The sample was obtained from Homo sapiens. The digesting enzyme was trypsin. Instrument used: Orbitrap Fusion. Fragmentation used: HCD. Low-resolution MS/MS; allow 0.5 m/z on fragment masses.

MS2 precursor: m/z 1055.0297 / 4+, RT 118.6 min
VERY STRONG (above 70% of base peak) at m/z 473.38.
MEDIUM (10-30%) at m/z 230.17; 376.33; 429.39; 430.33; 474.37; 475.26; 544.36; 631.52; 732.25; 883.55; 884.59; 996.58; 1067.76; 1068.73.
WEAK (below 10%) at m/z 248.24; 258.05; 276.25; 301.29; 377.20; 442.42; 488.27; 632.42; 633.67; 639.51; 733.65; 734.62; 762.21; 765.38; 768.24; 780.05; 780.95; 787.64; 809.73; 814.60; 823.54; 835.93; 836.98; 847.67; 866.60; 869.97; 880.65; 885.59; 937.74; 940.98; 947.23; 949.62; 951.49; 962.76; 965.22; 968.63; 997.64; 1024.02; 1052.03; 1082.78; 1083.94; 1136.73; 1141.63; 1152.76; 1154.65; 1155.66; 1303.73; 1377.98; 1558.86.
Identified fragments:
- 376.33: y1
- 473.38: y2
- 544.36: y3
- 631.52: y4
- 732.25: y5
- 1152.76: y9
- 301.29: b1
- 429.39: b2
- 639.51: b4
- 883.55: b6
- 996.58: b7
- 1067.76: b8
- 1154.65: b9
- 1558.86: b12
- 949.62: y7-NH3
- 814.60: y22-H2O(3+)
- 1068.73: y29-H2O(3+)
- 866.60: b6-NH3
- 1136.73: b9-H2O
- 968.63: a7
- 474.37: y2 M+1
- 632.42: y4 M+1
- 884.59: b6 M+1
- 997.64: b7 M+1
What it could be: {"(tmt)-AQPLEDLASFQELSQTPGHTEELAN(deam)GAADSFTSAPK(tmt)": "moderate, 75%", "(tmt)-AQPLEDLASFQELSQ(deam)TPGHTEELANGAADSFTSAPK(tmt)": "very low, 5%"}
These differ only in where the modification sits.